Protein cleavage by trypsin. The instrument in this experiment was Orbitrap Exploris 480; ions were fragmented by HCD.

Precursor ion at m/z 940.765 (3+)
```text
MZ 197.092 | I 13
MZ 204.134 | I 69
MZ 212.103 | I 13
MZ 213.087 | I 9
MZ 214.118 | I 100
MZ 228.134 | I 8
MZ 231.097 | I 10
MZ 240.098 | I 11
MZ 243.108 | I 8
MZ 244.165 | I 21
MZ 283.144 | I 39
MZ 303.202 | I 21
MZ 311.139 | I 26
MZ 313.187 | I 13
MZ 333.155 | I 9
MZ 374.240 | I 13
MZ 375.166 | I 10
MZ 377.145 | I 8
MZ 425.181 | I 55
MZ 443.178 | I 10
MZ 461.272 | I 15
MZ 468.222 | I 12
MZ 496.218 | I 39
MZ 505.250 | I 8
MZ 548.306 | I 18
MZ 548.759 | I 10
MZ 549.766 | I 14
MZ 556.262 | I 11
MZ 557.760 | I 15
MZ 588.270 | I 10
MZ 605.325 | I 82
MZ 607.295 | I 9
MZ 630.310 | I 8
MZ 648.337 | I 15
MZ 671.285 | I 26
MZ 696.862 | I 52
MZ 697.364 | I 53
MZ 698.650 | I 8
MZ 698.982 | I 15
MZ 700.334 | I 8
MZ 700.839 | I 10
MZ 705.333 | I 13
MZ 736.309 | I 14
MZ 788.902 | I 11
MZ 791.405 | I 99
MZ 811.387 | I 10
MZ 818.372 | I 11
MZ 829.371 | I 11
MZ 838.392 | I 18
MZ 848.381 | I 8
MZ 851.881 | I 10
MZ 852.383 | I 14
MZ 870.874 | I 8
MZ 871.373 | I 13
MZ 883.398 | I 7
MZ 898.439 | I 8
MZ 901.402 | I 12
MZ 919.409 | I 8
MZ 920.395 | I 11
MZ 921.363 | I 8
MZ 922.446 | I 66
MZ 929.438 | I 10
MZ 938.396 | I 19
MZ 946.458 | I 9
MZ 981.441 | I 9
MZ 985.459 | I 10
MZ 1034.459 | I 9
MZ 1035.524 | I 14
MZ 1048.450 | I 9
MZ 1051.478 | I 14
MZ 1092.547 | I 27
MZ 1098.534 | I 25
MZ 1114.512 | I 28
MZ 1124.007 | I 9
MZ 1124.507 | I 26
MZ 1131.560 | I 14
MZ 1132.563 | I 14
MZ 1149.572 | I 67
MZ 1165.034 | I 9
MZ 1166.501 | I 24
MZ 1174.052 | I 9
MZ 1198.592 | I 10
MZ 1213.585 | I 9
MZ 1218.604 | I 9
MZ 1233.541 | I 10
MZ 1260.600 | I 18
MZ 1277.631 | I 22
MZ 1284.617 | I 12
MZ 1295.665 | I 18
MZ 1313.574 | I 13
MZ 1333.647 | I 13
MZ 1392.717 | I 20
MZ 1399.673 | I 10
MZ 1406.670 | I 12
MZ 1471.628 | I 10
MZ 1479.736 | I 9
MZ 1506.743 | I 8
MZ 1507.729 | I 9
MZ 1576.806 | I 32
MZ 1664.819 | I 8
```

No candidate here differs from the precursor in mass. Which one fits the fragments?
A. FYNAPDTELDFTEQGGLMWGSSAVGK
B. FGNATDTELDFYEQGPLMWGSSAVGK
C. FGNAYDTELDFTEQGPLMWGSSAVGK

It is A, FYNAPDTELDFTEQGGLMWGSSAVGK.

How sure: almost certain
Matched peaks: y2 at 204.134, int. PD at 213.087, int. GGL at 228.134, int. TE at 231.097, int. QGG at 243.108, a2 at 283.144, y3 at 303.202, b2 at 311.139, y4 at 374.240, b3 at 425.181, int. PDTE at 443.178, y5 at 461.272, a4 at 468.222, b4 at 496.218, y6 at 548.306, int. PDTEL at 556.262, y7 at 605.325, y13-18^2 at 630.310, int. PDTELD at 671.285, y8 at 791.405, b8-17 at 921.363, y9 at 922.446, b8 at 938.396, b9-17 at 1034.459, y10 at 1035.524, b9 at 1051.478, y11 at 1092.547, y21^2 at 1114.512, y12-18 at 1131.560, y12-18 isotope at 1132.563, y12 at 1149.572, b10 at 1166.501, y13-17 at 1260.600, y13 at 1277.631, b11 at 1313.574, y14 at 1406.670, y15 at 1507.729
Likely interfering peptide: VNVPNYWNEHADTLEWTLPSPPPEHTFETLPK (4+, m/z 940.46): b2 at 214.118, y2 at 244.165, b3 at 313.187, y11 at 1295.665, y12 at 1392.717, y14 at 1576.806